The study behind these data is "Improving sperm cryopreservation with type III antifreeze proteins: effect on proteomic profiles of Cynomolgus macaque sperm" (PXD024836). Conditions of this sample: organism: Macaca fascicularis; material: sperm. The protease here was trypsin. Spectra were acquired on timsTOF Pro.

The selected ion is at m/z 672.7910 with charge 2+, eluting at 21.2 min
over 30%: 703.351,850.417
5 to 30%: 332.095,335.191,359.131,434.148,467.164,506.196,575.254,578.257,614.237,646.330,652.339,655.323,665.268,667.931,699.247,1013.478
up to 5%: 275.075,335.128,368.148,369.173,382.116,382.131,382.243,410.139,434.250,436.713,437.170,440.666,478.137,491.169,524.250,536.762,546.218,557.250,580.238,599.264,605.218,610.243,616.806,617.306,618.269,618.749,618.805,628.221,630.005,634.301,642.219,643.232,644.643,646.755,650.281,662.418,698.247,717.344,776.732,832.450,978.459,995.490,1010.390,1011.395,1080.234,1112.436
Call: GGGC[+57.0215]YFGPDVTSK
Estimated confidence: 90%
Modified residues: carbamidomethylation on C4
Chemical formula: C58H85N15O20S
Monoisotopic mass: 1343.5816 Da
Mass error: -10.5 ppm
Share of listed intensity explained: 53%
Bonds covered: 6 of 12
Fragment ions: 275.075 -> internal GGC[+57.0215], 332.095 -> b4, 335.191 -> y3, 369.173 -> internal GPDV, 434.250 -> y4, 578.257 -> y10-H2O 2+, 642.219 -> b6, 646.330 -> y6, 699.247 -> b7, 703.351 -> y7, 850.417 -> y8, 1010.390 -> b10, 1011.395 -> b10 iso1, 1013.478 -> y9